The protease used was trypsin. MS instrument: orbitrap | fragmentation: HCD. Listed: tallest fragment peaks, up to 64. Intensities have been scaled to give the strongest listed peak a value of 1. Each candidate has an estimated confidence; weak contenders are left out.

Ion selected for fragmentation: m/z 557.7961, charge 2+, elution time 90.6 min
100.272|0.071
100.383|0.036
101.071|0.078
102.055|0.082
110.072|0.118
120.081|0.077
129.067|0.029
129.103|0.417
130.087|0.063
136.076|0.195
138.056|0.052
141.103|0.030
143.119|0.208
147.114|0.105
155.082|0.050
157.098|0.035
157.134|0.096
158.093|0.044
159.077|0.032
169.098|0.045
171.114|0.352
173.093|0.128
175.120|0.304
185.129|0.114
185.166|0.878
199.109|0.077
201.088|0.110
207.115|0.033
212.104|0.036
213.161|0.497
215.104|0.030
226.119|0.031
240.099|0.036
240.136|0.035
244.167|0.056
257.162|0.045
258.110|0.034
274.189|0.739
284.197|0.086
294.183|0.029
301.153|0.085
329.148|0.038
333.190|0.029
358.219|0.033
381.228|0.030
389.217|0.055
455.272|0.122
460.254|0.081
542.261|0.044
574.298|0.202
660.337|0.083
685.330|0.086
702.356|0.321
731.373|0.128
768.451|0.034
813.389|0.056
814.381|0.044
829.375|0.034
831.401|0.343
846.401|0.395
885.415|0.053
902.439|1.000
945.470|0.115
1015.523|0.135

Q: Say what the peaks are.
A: 101.07 (immonium Q), 102.06 (immonium E), 157.13 (internal LA-CO), 158.09 (y_1-NH3), 173.09 (internal AE-CO), 175.12 (y_1), 185.13 (internal LA), 185.17 (a_2), 201.09 (internal AE), 213.16 (b_2), 215.10 (internal DV), 240.10 (internal EQ-H2O), 257.16 (y_2-NH3), 258.11 (internal EQ), 274.19 (y_2), 284.20 (b_3), 329.15 (internal AEQ), 389.22 (y_3), 460.25 (y_4), 574.30 (y_5), 685.33 (y_6-NH3), 702.36 (y_6), 813.39 (y_7-H2O), 814.38 (y_7-NH3), 831.40 (y_7), 885.42 (y_8-NH3), 902.44 (y_8), 1015.52 (y_9)

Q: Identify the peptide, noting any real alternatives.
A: VLAEQNADVR
Confidence: 99%
Runners-up: none close

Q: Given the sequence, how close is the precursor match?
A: Error -0.2 ppm vs. calculated m/z 557.7962.

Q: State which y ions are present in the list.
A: y1, y2, y3, y4, y5, y6, y7, y8 and y9.

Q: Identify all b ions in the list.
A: b2 and b3.